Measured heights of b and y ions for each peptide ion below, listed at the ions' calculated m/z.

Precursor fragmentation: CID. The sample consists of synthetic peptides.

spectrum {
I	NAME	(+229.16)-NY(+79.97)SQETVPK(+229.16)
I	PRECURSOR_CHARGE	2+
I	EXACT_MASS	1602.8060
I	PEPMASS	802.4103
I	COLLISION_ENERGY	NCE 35
# peak_mz,rel. int.,Annotation
344.21,0.03,b1
376.28,0.09,y1
473.33,1.00,y2
572.40,0.08,y3
587.24,0.05,b2
673.44,0.12,y4
674.27,0.04,b3
930.55,0.02,y6
931.38,0.16,b5
1017.58,0.04,y7
1032.42,0.06,b6
1131.49,0.20,b7
1228.54,0.02,b8
1260.61,0.02,y8
}

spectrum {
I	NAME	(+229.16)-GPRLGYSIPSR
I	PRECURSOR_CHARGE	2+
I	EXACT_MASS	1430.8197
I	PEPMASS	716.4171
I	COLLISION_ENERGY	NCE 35
# peak_mz,rel. int.,Annotation
287.19,0.10,b1
359.20,0.28,y3
384.24,0.02,b2
390.21,0.03,y7(2+)
437.26,0.03,b6(2+)
446.75,0.03,y8(2+)
472.29,0.22,y4
480.78,0.13,b7(2+)
537.32,0.37,b8(2+)
540.35,0.17,b3
559.32,0.23,y5
573.32,0.15,y10(2+)
585.85,0.23,b9(2+)
629.36,0.45,b10(2+)
653.43,0.12,b4
710.45,0.05,b5
779.40,0.25,y7
873.51,0.05,b6
892.49,0.35,y8
960.55,0.25,b7
1073.63,1.00,b8
1145.64,0.03,y10
1170.68,0.03,b9
1257.72,0.85,b10
}

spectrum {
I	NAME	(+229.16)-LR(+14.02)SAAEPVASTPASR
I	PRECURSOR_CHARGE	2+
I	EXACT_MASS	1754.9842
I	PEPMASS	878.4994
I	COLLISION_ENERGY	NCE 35
# peak_mz,rel. int.,Annotation
262.15,0.01,y2
343.25,0.14,b1
345.18,0.03,y7(2+)
394.72,0.06,y8(2+)
430.24,0.28,y4
443.24,0.02,y9(2+)
484.79,0.11,b7(2+)
507.76,0.04,y10(2+)
513.37,0.16,b2
531.29,0.13,y5
534.32,0.07,b8(2+)
543.28,0.02,y11(2+)
569.84,0.19,b9(2+)
578.80,0.02,y12(2+)
600.40,0.13,b3
613.36,0.11,b10(2+)
618.32,0.10,y6
622.32,0.02,y13(2+)
663.88,0.14,b11(2+)
671.44,0.07,b4
689.36,0.15,y7
707.38,0.11,y14(2+)
712.41,0.09,b12(2+)
742.48,0.49,b5
747.93,0.14,b13(2+)
788.43,0.07,y8
791.44,0.22,b14(2+)
871.52,0.55,b6
885.48,1.00,y9
968.57,0.07,b7
1014.52,0.09,y10
1067.64,0.31,b8
1085.56,0.15,y11
1138.68,0.24,b9
1156.60,0.26,y12
1225.71,0.31,b10
1243.63,0.65,y13
1326.76,0.34,b11
1413.74,0.03,y14
1494.85,0.07,b13
1581.88,0.21,b14
}

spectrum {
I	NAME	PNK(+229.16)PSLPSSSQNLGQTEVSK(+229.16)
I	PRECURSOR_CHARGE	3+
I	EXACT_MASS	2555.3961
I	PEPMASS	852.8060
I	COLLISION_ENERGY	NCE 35
# peak_mz,rel. int.,Annotation
285.18,0.01,b3(2+)
376.28,0.22,y1
377.23,0.06,b5(2+)
396.74,0.02,y5(2+)
433.77,0.06,b6(2+)
460.77,0.01,y6(2+)
463.31,0.46,y2
482.29,0.03,b7(2+)
489.28,0.02,y7(2+)
545.82,0.04,y8(2+)
562.38,0.50,y3
569.36,0.28,b3
602.84,0.05,y9(2+)
612.84,0.02,b10(2+)
666.41,0.02,b4
666.87,0.33,y10(2+)
676.87,0.09,b11(2+)
691.42,0.47,y4
710.39,0.10,y11(2+)
733.89,0.21,b12(2+)
753.45,0.10,b5
790.44,1.00,b13(2+)
792.47,0.70,y5
797.42,0.07,y13(2+)
818.95,0.28,b14(2+)
845.94,0.02,y14(2+)
866.53,0.45,b6
882.98,0.40,b15(2+)
902.49,0.13,y15(2+)
920.53,0.17,y6
933.50,0.26,b16(2+)
946.00,0.03,y16(2+)
963.58,0.06,b7
977.55,0.94,y7
994.53,0.27,y17(2+)
998.02,0.38,b17(2+)
1047.56,0.40,b18(2+)
1050.61,0.07,b8
1090.63,0.30,y8
1137.65,0.05,b9
1173.16,0.03,y18(2+)
1204.67,0.14,y9
1224.68,0.08,b10
1230.18,0.01,y19(2+)
1332.73,0.03,y10
1352.74,0.06,b11
1419.76,0.02,y11
1466.78,0.03,b12
1506.80,0.01,y12
1579.86,0.04,b13
1636.89,0.01,b14
1690.88,0.02,y14
}

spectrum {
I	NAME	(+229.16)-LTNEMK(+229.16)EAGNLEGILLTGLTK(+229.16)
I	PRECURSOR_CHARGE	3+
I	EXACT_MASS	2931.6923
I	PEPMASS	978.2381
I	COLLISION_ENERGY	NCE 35
# peak_mz,rel. int.,Annotation
343.25,0.06,b1
376.28,0.31,y1
431.28,0.01,y6(2+)
444.30,0.03,b2
477.32,0.17,y2
487.83,0.04,y7(2+)
544.37,0.02,y8(2+)
558.34,0.03,b3
572.88,0.02,y9(2+)
588.35,0.09,b6(2+)
590.41,0.14,y3
637.40,0.01,y10(2+)
647.43,0.46,y4
652.87,0.13,b7(2+)
687.39,0.08,b4
688.39,0.18,b8(2+)
693.94,0.03,y11(2+)
716.90,0.07,b9(2+)
748.48,0.54,y5
750.96,0.02,y12(2+)
773.92,0.26,b10(2+)
779.47,0.07,y13(2+)
814.99,0.04,y14(2+)
818.43,0.07,b5
830.46,0.37,b11(2+)
861.56,0.37,y6
879.51,0.04,y15(2+)
894.98,0.49,b12(2+)
923.49,0.74,b13(2+)
980.03,0.12,b14(2+)
1036.58,1.00,b15(2+)
1058.14,0.04,y16(2+)
1087.73,0.08,y8
1093.12,0.69,b16(2+)
1123.66,0.09,y17(2+)
1143.64,0.51,b17(2+)
1144.75,0.34,y9
1172.15,0.18,b18(2+)
1175.69,0.02,b6
1188.18,0.03,y18(2+)
1228.70,0.27,b19(2+)
1245.21,0.07,y19(2+)
1273.79,0.11,y10
1279.22,0.21,b20(2+)
1295.73,0.21,y20(2+)
1304.73,0.04,b7
1375.77,0.04,b8
1386.88,0.08,y11
1432.79,0.03,b9
1500.92,0.02,y12
1546.83,0.01,b10
1557.94,0.03,y13
1628.98,0.03,y14
1659.91,0.01,b11
1788.96,0.02,b12
}

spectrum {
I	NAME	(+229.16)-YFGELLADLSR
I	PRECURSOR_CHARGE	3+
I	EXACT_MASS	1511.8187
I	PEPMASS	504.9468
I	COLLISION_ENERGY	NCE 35
# peak_mz,rel. int.,Annotation
175.12,0.08,y1
188.12,0.02,y3(2+)
262.15,0.20,y2
337.70,0.08,y6(2+)
375.24,0.16,y3
394.24,0.06,y7(2+)
458.76,0.04,y8(2+)
487.27,0.80,y9(2+)
490.26,0.63,y4
540.30,0.04,b2
561.30,1.00,y5
674.38,0.31,y6
726.37,0.10,b4
787.47,0.06,y7
839.45,0.04,b5
}

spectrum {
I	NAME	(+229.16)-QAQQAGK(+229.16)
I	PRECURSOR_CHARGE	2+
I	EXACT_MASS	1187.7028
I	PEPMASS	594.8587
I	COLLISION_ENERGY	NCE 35
# peak_mz,rel. int.,Annotation
316.70,0.08,y4(2+)
358.23,0.75,b1
376.28,0.14,y1
380.73,0.01,y5(2+)
416.25,0.03,y6(2+)
429.27,0.40,b2
433.30,0.43,y2
504.33,0.70,y3
557.32,0.56,b3
632.39,0.31,y4
685.38,0.44,b4
756.42,0.30,b5
760.45,0.35,y5
813.44,0.20,b6
831.49,1.00,y6
}

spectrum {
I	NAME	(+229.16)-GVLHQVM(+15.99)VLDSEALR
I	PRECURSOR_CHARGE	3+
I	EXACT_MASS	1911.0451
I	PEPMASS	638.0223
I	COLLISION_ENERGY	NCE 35
# peak_mz,rel. int.,Annotation
287.19,0.03,b1
288.20,0.03,y2
318.71,0.23,b4(2+)
359.24,0.12,y3
382.73,1.00,b5(2+)
386.26,0.15,b2
432.27,0.80,b6(2+)
488.28,0.06,y4
499.34,0.58,b3
505.79,0.69,b7(2+)
525.27,0.05,y9(2+)
555.32,0.43,b8(2+)
575.31,0.52,y5
611.86,0.32,b9(2+)
669.38,0.26,b10(2+)
690.34,0.48,y6
707.36,0.06,y12(2+)
712.89,0.06,b11(2+)
763.90,0.02,y13(2+)
764.46,0.15,b5
777.41,0.09,b12(2+)
803.43,0.55,y7
812.93,0.08,b13(2+)
813.44,0.12,y14(2+)
863.53,0.08,b6
869.47,0.06,b14(2+)
902.49,0.37,y8
1049.53,0.40,y9
1148.60,0.20,y10
1276.66,0.02,y11
}

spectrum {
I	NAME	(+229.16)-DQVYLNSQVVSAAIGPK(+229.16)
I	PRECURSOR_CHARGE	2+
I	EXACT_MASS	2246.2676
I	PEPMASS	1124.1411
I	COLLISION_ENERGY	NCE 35
# peak_mz,rel. int.,Annotation
345.20,0.06,b1
376.28,0.15,y1
473.33,0.36,y2
530.35,0.42,y3
572.32,0.16,b3
643.43,0.27,y4
700.41,0.02,y12(2+)
714.47,0.16,y5
735.39,0.26,b4
785.51,0.10,y6
838.48,0.04,y14(2+)
848.47,0.33,b5
872.54,0.34,y7
952.05,0.09,y16(2+)
962.51,0.20,b6
971.61,0.31,y8
1049.55,0.09,b7
1070.68,1.00,y9
1177.61,0.20,b8
1198.74,0.09,y10
1276.67,0.30,b9
1285.77,0.20,y11
1375.74,0.30,b10
1399.81,0.24,y12
1462.77,0.10,b11
1512.89,0.19,y13
1533.81,0.18,b12
1604.85,0.32,b13
1675.96,0.16,y14
1717.93,0.51,b14
1774.95,0.14,b15
1872.01,0.03,b16
1903.09,0.05,y16
}

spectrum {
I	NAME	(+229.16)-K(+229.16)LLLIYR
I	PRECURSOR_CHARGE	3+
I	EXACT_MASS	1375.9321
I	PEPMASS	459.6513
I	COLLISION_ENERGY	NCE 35
# peak_mz,rel. int.,Annotation
175.12,0.20,y1
294.22,0.26,b1(2+)
338.18,0.04,y2
350.76,0.40,b2(2+)
407.30,0.81,b3(2+)
451.27,0.08,y3
463.84,0.77,b4(2+)
520.39,1.00,b5(2+)
564.35,0.22,y4
587.43,0.11,b1
601.92,0.74,b6(2+)
677.43,0.11,y5
790.52,0.11,y6
813.60,0.01,b3
926.68,0.03,b4
1039.76,0.02,b5
}

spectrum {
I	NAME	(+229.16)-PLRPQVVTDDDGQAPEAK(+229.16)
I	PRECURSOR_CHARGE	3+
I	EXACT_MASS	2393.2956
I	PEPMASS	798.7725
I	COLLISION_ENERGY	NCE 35
# peak_mz,rel. int.,Annotation
337.21,0.09,y4(2+)
376.28,0.23,y1
411.26,0.05,b5(2+)
447.31,0.23,y2
460.80,0.05,b6(2+)
510.33,0.09,b7(2+)
560.86,0.09,b8(2+)
576.36,0.09,y3
596.41,0.09,b3
618.37,0.55,b9(2+)
673.41,1.00,y4
675.88,0.27,b10(2+)
688.33,0.09,y11(2+)
733.40,0.55,b11(2+)
737.86,0.05,y12(2+)
744.45,0.41,y5
761.91,0.27,b12(2+)
787.40,0.23,y13(2+)
821.52,0.05,b5
825.94,0.91,b13(2+)
861.45,0.59,b14(2+)
909.98,0.09,b15(2+)
920.59,0.09,b6
929.53,0.23,y7
974.50,0.14,b16(2+)
1010.02,0.09,b17(2+)
1019.66,0.09,b7
1044.55,0.14,y8
1120.70,0.18,b8
1159.58,0.09,y9
1375.65,0.05,y11
1721.90,0.05,b14
}

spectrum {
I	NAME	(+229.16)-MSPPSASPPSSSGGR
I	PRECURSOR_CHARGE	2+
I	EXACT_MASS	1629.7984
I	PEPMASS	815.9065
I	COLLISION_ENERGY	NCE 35
# peak_mz,rel. int.,Annotation
361.21,0.31,b1
372.69,0.01,y8(2+)
376.19,0.02,y4
448.24,0.52,b2
463.23,0.03,y5
543.76,0.03,y12(2+)
545.30,0.02,b3
550.26,0.02,y6
592.29,0.32,y13(2+)
635.80,0.01,y14(2+)
647.31,0.08,y7
729.38,0.08,b5
744.36,0.49,y8
800.42,0.26,b6
831.40,0.17,y9
887.45,0.42,b7
902.43,0.09,y10
984.50,0.01,b8
989.46,0.09,y11
1086.52,0.29,y12
1168.59,0.02,b10
1183.57,1.00,y13
1255.62,0.02,b11
1270.60,0.45,y14
1342.65,0.02,b12
1456.69,0.05,b14
}

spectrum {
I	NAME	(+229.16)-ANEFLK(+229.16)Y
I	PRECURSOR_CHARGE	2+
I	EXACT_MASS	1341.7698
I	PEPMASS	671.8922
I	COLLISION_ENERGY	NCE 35
# peak_mz,rel. int.,Annotation
301.21,0.09,b1
415.25,0.11,b2
539.34,0.22,y2
544.29,0.30,b3
581.36,1.00,b6(2+)
652.42,0.18,y3
691.36,0.16,b4
799.49,0.35,y4
804.45,0.21,b5
928.53,0.09,y5
1042.58,0.19,y6
}